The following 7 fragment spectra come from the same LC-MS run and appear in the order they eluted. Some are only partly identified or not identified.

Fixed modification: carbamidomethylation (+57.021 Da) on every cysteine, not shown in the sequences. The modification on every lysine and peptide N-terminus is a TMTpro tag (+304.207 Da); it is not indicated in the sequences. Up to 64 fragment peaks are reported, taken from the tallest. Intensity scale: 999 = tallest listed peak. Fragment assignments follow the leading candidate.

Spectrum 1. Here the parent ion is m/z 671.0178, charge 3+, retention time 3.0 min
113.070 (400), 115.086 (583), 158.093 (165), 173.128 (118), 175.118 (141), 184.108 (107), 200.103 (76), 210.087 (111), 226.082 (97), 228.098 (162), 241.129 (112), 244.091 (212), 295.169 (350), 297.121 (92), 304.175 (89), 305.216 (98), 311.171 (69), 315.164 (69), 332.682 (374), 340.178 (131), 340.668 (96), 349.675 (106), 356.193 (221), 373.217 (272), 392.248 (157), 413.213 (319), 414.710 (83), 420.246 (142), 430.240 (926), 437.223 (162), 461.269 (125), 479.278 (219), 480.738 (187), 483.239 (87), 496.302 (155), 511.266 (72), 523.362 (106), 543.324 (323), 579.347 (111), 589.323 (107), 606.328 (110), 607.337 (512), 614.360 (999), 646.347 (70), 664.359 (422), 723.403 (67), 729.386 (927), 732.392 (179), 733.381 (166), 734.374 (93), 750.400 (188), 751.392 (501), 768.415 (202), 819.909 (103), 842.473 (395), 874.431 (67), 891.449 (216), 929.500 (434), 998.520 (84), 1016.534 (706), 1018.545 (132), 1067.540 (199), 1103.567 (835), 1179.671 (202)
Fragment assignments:
175.118	y1 +R
373.217	y3 +PT
430.240	y4 +G
543.324	y5 +L
614.360	y6 +A
729.386	y7 +D
842.473	y8 +L
929.500	y9 +S
1016.534	y10 +S
1103.567	y11 +S
511.266	y15+++
392.248	b1 +S
479.278	b2 +S
607.337	b3 +Q
664.359	b4 +G
751.392	b5 +S
734.374	b12++
158.093	y1-NH3
356.193	y3-NH3
413.213	y4-NH3
998.520	y10-H2O
461.269	b2-H2O
589.323	b3-H2O
646.347	b4-H2O
733.381	b5-H2O
579.347	a3
305.216	whole tag
Best match: SSQGSRSSSLDALGPTR at M+1
Match confidence: 0.90

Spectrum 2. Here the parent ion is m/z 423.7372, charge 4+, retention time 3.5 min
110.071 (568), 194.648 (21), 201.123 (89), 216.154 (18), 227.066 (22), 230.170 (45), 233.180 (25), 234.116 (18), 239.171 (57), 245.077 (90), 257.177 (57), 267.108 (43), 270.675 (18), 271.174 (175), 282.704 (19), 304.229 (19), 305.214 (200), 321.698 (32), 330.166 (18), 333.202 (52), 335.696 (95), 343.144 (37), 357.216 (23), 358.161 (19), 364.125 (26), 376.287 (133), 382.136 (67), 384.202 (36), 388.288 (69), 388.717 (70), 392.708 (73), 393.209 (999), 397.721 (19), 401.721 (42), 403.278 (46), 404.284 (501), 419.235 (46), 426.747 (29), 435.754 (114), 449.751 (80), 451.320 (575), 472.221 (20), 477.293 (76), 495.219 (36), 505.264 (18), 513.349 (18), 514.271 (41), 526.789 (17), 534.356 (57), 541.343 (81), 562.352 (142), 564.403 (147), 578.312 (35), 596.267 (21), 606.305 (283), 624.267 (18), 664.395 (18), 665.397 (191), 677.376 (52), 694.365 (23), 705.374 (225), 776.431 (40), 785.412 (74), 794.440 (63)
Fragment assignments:
451.320	y1 +K
534.356	y2 +T(-18.01)
665.397	y3 +M
333.202	y3++
794.440	y4 +E
397.721	y4++
404.284	b1 +V
541.343	b2 +H
271.174	b2++
335.696	b3++ +E
785.412	b4 +D
393.209	b4++
449.751	b5++ +I
514.271	b6++ +E
776.431	y4-H2O
388.717	y4-H2O++
384.202	b4-H2O++
505.264	b6-H2O++
376.287	a1
513.349	a2
419.235	precursor-H2O++++
227.066	int ED-H2O
245.077	int ED
267.108	int HE
358.161	int EDI
364.125	int HED-H2O
382.136	int HED
495.219	int HEDI
110.071	immonium H
305.214	whole tag
Best match: VHEDIEMT(-18.01)K
Match confidence: 0.90

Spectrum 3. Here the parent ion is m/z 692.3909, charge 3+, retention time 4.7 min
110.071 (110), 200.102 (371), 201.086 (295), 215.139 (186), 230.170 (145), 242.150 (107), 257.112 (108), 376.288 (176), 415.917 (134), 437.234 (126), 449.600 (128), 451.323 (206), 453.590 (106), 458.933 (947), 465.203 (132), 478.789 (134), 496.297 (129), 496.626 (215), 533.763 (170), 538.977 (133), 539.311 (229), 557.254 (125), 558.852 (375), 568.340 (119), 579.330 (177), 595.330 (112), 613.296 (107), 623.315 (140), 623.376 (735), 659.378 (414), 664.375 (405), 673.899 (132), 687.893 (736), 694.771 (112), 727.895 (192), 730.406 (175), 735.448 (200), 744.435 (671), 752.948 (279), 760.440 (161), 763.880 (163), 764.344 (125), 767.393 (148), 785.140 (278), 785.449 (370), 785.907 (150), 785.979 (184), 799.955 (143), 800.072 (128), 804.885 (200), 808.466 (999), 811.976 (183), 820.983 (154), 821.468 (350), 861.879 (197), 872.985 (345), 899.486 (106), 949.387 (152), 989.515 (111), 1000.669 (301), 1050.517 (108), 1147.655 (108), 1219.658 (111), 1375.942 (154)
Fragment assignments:
558.852	b4++
623.376	b5++ +E
687.893	b6++ +E
744.435	b7++ +I
808.466	b8++ +Q
872.985	b9++ +E
200.102	y2-H2O
201.086	y2-NH3
799.955	b8-NH3++
110.071	immonium H
Best match: KLHEEEIQELQA
Match confidence: 0.99

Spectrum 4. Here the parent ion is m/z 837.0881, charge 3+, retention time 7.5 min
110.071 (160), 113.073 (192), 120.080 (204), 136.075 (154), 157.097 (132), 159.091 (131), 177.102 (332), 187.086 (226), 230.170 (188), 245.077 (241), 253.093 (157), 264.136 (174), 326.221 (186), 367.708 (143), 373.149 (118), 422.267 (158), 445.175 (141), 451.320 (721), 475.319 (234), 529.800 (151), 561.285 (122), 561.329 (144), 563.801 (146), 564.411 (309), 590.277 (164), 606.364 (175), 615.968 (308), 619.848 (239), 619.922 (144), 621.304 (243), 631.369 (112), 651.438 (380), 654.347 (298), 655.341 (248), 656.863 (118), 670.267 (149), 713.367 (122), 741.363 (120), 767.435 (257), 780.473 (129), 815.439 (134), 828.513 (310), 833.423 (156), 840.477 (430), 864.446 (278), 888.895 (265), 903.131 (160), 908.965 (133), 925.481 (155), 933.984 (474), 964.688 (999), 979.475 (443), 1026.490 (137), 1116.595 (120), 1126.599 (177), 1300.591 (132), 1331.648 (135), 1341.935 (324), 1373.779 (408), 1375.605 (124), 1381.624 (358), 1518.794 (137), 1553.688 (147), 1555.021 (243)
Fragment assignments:
451.320	y1 +K
564.411	y2 +L
828.513	y4 +YT
475.319	b2 +GI
606.364	b3 +M
864.446	b5 +EE
979.475	b6 +D
656.863	y8-H2O++
136.075	immonium Y
Best match: GIMEEDEACGRQ(+0.98)YTLK
Match confidence: 0.65
Other candidates: something unlisted, probability 0.35

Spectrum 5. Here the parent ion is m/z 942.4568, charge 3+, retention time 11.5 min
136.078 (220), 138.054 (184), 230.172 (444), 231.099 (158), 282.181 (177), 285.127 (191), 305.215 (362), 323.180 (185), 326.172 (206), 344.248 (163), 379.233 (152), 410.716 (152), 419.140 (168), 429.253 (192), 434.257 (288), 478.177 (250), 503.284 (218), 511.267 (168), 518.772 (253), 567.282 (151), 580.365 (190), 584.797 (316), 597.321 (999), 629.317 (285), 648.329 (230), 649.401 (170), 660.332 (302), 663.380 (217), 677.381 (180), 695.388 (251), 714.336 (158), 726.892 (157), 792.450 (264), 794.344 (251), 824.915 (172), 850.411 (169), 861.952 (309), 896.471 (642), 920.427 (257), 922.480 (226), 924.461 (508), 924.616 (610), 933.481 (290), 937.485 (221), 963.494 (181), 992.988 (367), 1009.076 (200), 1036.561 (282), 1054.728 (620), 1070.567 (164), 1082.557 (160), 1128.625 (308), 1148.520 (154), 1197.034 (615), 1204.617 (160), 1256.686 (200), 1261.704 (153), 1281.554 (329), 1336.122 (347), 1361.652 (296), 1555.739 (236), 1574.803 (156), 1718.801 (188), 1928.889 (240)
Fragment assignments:
649.401	y5
924.461	y7 +CD
1361.652	y11
1718.801	y14 +EVE
434.257	b1 +Q(+0.98)
597.321	b2 +Y
937.485	b5 +PWG
1036.561	b6 +V
1928.889	y17-NH3
511.267	int PWGVA
136.078	immonium Y
305.215	whole tag
Best match: Q(+0.98)YPWGVAEVENGEHCDFTILR
Match confidence: 0.60
Other candidates: something unlisted, probability 0.40

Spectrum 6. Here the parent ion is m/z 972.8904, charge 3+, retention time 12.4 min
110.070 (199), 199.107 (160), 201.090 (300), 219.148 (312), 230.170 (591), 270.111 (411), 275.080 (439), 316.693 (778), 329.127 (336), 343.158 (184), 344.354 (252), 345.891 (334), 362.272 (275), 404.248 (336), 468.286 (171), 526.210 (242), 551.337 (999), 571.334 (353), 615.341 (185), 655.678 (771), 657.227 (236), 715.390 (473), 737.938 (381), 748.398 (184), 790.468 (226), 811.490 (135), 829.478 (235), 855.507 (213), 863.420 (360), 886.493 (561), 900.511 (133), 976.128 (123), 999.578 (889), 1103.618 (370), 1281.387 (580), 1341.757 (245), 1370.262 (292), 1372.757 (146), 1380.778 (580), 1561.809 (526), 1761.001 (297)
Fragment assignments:
468.286	b1 +Y
615.341	b2 +F
829.478	b4 +TL
886.493	b5 +G
999.578	b6 +L
1341.757	b10
Best match: YFTLGLPTGSTPLGCYKK at M+1
Match confidence: 0.70
Other candidates: something unlisted, probability 0.30

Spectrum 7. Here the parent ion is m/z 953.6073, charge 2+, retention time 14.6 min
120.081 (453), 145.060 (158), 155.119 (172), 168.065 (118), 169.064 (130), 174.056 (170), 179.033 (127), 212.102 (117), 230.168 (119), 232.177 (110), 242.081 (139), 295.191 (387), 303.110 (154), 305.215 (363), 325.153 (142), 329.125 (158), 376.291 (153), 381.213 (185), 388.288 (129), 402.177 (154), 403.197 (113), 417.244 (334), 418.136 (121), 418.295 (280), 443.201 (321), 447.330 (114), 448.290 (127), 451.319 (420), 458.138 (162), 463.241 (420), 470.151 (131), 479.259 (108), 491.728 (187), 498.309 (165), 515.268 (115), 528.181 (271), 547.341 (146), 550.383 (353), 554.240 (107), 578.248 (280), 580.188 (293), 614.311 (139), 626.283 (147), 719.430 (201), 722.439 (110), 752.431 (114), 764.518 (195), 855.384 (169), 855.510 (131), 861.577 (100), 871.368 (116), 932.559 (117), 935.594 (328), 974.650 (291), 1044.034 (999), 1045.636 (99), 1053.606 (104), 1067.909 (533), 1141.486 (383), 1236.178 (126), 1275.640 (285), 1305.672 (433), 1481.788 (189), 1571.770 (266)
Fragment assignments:
451.319	y1 +K
550.383	y2 +V
764.518	y4 +TL
861.577	y5 +P
974.650	y6 +I
418.295	b1 +L
932.559	b6
1045.636	b7 +I
305.215	whole tag
Best match: LINMGVIPTLVK
Match confidence: 0.75
Other candidates: something unlisted, probability 0.25

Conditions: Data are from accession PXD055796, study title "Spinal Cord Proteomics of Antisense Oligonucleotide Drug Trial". The analysed material came from Homo sapiens. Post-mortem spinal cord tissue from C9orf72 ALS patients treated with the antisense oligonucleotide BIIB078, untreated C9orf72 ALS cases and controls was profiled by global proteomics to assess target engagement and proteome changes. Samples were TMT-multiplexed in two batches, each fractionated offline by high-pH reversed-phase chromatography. Conditions of this sample: run type: fraction series; material: spinal cord tissue; extract: high-pH reversed-phase peptide fraction; fraction: 60. enzyme=trypsin. Instrument used: Orbitrap Astral. Fragmentation used: HCD.